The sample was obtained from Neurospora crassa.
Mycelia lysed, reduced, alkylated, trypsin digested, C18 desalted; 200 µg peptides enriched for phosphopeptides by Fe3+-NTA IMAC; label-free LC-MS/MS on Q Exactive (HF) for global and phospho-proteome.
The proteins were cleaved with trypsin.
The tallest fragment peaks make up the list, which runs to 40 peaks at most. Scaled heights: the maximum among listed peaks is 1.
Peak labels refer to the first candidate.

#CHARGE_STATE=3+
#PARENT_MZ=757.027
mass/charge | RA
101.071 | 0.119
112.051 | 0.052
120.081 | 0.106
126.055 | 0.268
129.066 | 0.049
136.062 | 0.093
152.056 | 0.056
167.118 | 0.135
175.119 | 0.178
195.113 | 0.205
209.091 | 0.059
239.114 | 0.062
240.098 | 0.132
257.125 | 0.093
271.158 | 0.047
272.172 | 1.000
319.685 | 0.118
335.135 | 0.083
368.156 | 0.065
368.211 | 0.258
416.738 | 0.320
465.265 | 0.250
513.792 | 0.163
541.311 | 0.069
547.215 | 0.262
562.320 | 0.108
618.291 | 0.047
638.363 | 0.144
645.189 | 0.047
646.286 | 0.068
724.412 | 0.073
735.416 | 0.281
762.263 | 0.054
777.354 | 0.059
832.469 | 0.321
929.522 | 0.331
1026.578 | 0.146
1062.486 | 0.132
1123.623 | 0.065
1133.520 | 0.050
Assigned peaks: 101.071 = immonium Q, 167.118 = PP-CO internal, 175.119 = y1, 195.113 = PP internal, 209.091 = b2-H2O, 257.125 = QQ internal, 271.158 = y5++, 319.685 = y6++, 368.211 = y7++, 416.738 = y8++, 465.265 = y9++, 513.792 = y10++, 541.311 = y5, 562.320 = y11++, 638.363 = y6, 645.189 = b6-H2O, 735.416 = y7, 832.469 = y8, 929.522 = y9, 1026.578 = y10, 1123.623 = y11
Rank 1: EPGS[+79.9663]PDVQQQPPPPPPPPTAR (prob. 0.90)
PTMs: phosphorylation on S4 | Matched intensity: 56% | Bonds covered: 8 of 20 | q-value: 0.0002 | Source protein: Uncharacterized protein (NCU00420, U9WH02) | Position in protein: 100-120 | Taxon: Neurospora crassa | Precursor neutral mass: 2268.059 Da